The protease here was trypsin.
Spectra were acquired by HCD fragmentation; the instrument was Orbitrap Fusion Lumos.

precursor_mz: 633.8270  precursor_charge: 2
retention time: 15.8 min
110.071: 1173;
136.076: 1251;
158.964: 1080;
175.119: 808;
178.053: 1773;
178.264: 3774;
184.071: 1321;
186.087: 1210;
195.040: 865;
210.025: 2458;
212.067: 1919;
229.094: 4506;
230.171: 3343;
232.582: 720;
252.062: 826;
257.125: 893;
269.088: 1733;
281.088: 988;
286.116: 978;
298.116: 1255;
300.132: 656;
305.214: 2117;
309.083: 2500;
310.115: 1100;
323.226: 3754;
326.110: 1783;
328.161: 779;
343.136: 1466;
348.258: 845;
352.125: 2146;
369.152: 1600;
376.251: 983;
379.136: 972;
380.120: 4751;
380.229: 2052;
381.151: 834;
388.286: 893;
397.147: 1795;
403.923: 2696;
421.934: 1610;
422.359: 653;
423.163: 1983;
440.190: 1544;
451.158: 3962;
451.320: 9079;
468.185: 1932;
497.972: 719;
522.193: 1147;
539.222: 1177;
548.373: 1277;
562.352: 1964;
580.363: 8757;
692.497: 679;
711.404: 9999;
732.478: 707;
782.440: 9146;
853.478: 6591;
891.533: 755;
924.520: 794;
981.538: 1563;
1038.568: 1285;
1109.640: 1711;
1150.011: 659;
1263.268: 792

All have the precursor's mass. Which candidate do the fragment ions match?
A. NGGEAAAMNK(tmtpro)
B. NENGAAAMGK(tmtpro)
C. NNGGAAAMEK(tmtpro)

C - NNGGAAAMEK(tmtpro). Counting the matched b and y ions gives 3 for A, 1 for B and 11 for C.

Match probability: 0.99
Fragment ions:
* 186.087 = internal-GGA
* 212.067 = b2-NH3
* 229.094 = b2
* 257.125 = internal-GGAA
* 269.088 = b3-NH3
* 286.116 = b3
* 300.132 = internal-NGGA
* 305.214 = cleaved tag
* 326.110 = b4-NH3
* 343.136 = b4
* 397.147 = b5-NH3
* 451.320 = y1
* 468.185 = b6-NH3
* 539.222 = b7-NH3
* 562.352 = y2-H2O
* 580.363 = y2
* 711.404 = y3
* 782.440 = y4
* 853.478 = y5
* 924.520 = y6
* 981.538 = y7
* 1038.568 = y8